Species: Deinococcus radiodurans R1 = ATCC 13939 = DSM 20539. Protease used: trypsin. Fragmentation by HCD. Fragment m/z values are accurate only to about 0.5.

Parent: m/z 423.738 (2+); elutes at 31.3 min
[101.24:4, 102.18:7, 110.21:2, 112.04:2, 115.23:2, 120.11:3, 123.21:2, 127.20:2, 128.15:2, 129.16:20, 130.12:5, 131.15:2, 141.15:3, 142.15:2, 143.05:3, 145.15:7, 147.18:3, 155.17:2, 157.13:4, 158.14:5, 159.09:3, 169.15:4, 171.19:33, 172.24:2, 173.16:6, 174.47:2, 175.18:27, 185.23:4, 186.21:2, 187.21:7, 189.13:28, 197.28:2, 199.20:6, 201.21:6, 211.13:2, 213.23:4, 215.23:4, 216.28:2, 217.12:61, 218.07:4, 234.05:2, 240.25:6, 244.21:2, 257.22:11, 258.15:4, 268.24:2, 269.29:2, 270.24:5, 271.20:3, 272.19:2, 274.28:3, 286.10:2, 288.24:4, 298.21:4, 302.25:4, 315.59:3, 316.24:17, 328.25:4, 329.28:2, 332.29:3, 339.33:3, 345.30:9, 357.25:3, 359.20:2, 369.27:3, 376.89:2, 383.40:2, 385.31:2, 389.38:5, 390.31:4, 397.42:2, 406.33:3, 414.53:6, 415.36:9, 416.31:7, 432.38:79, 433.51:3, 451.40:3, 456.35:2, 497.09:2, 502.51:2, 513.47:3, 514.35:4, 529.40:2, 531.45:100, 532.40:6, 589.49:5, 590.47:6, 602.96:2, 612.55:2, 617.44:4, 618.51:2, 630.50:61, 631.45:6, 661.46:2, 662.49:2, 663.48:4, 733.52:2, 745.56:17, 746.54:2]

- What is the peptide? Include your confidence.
  TDVVSAVR, high, 99%

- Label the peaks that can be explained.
  175.18 (y1), 189.13 (a2), 199.20 (b2-H2O), 217.12 (b2), 257.22 (y2-NH3 or y5-H2O++), 274.28 (y2), 288.24 (a3), 298.21 (b3-H2O), 316.24 (b3), 328.25 (y3-NH3), 345.30 (y3), 432.38 (y4), 433.51 (y4 M+1), 514.35 (y5-NH3), 531.45 (y5), 532.40 (y5 M+1), 630.50 (y6), 631.45 (y6 M+1), 745.56 (y7), 746.54 (y7 M+1)